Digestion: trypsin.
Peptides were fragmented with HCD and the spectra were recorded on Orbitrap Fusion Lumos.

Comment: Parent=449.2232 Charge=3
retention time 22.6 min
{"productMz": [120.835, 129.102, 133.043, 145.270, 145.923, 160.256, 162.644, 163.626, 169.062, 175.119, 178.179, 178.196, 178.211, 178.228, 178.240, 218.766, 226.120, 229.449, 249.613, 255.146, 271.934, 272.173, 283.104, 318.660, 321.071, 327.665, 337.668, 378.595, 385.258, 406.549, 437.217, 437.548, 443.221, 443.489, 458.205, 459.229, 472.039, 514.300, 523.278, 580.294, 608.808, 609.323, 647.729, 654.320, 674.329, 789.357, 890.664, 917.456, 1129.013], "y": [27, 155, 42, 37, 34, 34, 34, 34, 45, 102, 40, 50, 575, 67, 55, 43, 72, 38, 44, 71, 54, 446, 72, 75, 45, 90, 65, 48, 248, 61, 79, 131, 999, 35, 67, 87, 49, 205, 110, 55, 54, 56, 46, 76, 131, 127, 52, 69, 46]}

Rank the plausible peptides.
EGNKKDC[Carbamidomethyl]ELPR
Est. probability: 0.99

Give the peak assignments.
133.043 immonium C(cam)
169.062 b2-H2O+
175.119 y1+
255.146 y2-NH3+
272.173 y2+
283.104 b3-H2O+
327.665 b6-H2O++
337.668 y5++
385.258 y3+
443.221 precursor-H2O+++
459.229 y7++
514.300 y4+
523.278 y8++
580.294 y9++
608.808 y10++
654.320 b6-H2O+
674.329 y5+
789.357 y6+
917.456 y7+

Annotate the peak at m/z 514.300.
It is y4+ at m/z 514.300: the last 4 residues (ELPR), charge 1+.

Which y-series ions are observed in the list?
y1, y2, y3, y4, y5, y6, y7, y8, y9 and y10.

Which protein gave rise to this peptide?
Group XIIA secretory phospholipase A2 (CFI, F7HTT9), residues 437 to 447 (not unique: other genes encoding it, 1).